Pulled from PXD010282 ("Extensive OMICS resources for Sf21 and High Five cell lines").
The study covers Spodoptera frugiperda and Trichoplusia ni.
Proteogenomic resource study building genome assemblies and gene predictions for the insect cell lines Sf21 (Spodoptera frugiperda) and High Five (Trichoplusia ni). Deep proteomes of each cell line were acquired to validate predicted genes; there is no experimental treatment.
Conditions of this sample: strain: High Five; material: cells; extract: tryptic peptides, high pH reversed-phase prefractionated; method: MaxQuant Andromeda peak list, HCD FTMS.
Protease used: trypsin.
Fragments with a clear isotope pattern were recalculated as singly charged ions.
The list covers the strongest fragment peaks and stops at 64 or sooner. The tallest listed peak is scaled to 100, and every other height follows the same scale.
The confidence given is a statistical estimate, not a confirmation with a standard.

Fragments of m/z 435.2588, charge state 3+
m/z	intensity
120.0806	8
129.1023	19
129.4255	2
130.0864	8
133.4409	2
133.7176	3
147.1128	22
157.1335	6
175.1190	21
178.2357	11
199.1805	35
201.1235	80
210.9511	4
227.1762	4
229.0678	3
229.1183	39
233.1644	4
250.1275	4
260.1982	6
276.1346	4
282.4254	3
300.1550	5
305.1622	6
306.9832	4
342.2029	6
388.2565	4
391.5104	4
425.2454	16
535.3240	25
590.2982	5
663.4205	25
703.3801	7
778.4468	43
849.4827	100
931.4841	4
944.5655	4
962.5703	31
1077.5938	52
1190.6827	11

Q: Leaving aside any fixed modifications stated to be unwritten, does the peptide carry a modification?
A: Nope.

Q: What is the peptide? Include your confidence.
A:
- LLDIADKFQLK | 0.99

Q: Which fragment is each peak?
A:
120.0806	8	imm. F
129.1023	19	y1-H2O+
129.4255	2	?
130.0864	8	y1-NH3+
133.4409	2	?
133.7176	3	?
147.1128	22	y1+
157.1335	6	?
175.1190	21	?
178.2357	11	?
199.1805	35	a2+
201.1235	80	LD-CO internal
210.9511	4	?
227.1762	4	b2+
229.0678	3	?
229.1183	39	LD internal
233.1644	4	?
250.1275	4	?
260.1982	6	y2+
276.1346	4	FQ internal
282.4254	3	?
300.1550	5	DIA internal
305.1622	6	?
306.9832	4	?
342.2029	6	b3+
388.2565	4	y3+
391.5104	4	?
425.2454	16	y7++
535.3240	25	y4+
590.2982	5	?
663.4205	25	y5+
703.3801	7	?
778.4468	43	y6+
849.4827	100	y7+
931.4841	4	?
944.5655	4	y8-H2O+
962.5703	31	y8+
1077.5938	52	y9+
1190.6827	11	y10+

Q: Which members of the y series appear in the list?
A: y1, y2, y3, y4, y5, y6, y7, y8, y9 and y10.

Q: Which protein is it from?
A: TD and POZ domain-containing protein 5-like (LOC113494595, A0A7E5VKI1, Trichoplusia ni), residues 262 to 272.